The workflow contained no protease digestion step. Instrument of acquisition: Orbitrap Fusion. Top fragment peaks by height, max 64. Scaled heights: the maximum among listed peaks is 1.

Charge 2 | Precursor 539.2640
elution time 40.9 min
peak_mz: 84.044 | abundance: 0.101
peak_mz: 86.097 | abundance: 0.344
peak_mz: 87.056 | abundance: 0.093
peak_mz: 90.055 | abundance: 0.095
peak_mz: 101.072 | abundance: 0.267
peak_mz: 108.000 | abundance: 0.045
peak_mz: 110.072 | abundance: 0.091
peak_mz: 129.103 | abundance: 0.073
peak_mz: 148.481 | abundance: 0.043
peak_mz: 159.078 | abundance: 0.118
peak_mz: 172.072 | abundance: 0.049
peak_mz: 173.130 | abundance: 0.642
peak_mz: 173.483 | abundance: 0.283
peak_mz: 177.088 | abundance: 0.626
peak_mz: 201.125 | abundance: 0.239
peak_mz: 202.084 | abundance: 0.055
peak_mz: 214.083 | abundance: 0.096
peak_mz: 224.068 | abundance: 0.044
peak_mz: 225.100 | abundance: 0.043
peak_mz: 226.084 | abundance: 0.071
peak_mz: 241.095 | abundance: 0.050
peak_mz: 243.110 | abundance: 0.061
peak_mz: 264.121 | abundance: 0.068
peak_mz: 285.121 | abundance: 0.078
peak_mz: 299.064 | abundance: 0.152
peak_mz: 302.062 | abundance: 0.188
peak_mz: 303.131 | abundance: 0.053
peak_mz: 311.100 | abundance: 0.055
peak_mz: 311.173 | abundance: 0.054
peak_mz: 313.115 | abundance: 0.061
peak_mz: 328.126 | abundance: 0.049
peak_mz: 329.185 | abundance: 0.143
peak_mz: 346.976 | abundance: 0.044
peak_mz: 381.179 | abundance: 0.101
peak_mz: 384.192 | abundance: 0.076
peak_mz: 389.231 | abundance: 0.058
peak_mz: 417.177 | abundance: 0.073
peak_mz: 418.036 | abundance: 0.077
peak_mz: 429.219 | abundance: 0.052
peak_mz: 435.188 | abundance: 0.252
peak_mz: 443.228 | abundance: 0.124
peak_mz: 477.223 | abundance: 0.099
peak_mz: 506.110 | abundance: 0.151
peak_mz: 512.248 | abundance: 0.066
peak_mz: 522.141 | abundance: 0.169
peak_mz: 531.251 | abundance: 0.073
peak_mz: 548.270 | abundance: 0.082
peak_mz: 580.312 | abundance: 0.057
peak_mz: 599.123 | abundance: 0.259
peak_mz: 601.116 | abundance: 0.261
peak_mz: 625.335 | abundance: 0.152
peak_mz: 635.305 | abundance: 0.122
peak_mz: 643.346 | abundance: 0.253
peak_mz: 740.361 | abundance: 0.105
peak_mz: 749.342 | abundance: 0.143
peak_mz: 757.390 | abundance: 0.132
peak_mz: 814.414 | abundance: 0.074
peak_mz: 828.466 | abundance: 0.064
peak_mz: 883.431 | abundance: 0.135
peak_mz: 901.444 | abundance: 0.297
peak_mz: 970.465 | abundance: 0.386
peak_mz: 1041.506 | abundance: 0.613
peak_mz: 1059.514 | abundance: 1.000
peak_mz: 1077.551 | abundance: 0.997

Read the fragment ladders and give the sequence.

Precursor: m/z 539.2640; charge: 2+; neutral mass: 1076.513 Da.

Beginning at water plus a proton (19.018), read the y ions from the C-terminus:
y1 90.055: +71.037 = A
y2 177.088: +87.033 = S
y3 264.121: +87.033 = S
y5 435.188: +171.067 = perhaps G + N (order unknown)
y6 548.270: +113.082 = L/I
y7 635.305: +87.035 = S
y8 749.342: +114.037 = N
Last y ion to MH+: 328.18 = an open gap

Here is the b series, read from the N-terminus and starting from a proton (1.007):
b2 201.125: +200.118 = perhaps L/I + S, or T + V (order unknown)
b3 329.185: +128.060 = Q
b4 443.228: +114.043 = N
b6 643.346: +200.118 = perhaps L/I + S, or T + V (order unknown)
b7 757.390: +114.044 = N
b8 814.414: +57.024 = G
b9 901.444: +87.030 = S
The last b ion falls 158.07 short of MH+ minus water, which corresponds to perhaps A + S, or G + T (order unknown)

So far the sequence reads [200.118 Da]QNSLNGSSA, with masses in place of the unread parts. L = Leu or Ile.

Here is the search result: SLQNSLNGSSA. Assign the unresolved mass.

200.118 Da is SL, whose residues add up to 200.116.
Total: 1076.510 Da calculated, 1076.513 Da from the precursor.

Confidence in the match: very high
Fragment annotation: 90.055: y(1) +A | 177.088: y(2) +S | 264.121: y(3) +S | 435.188: y(5) +NG | 548.270: y(6) +L | 635.305: y(7) +S | 749.342: y(8) +N | 201.125: b(2) +SL | 329.185: b(3) +Q | 443.228: b(4) +N | 643.346: b(6) +SL | 757.390: b(7) +N | 814.414: b(8) +G | 901.444: b(9) +S | 159.078: y(2)-H2O | 303.131: y(4)-H2O | 417.177: y(5)-H2O | 311.173: b(3)-H2O | 512.248: b(5)-H2O | 625.335: b(6)-H2O | 740.361: b(7)-NH3 | 883.431: b(9)-H2O | 970.465: b(10)-H2O | 173.130: a(2) | 172.072: int(NG) | 202.084: int(NS) | 243.110: int(QN) | 84.044: immonium Q-NH3 | 86.097: immonium L/I | 87.056: immonium N | 101.072: immonium Q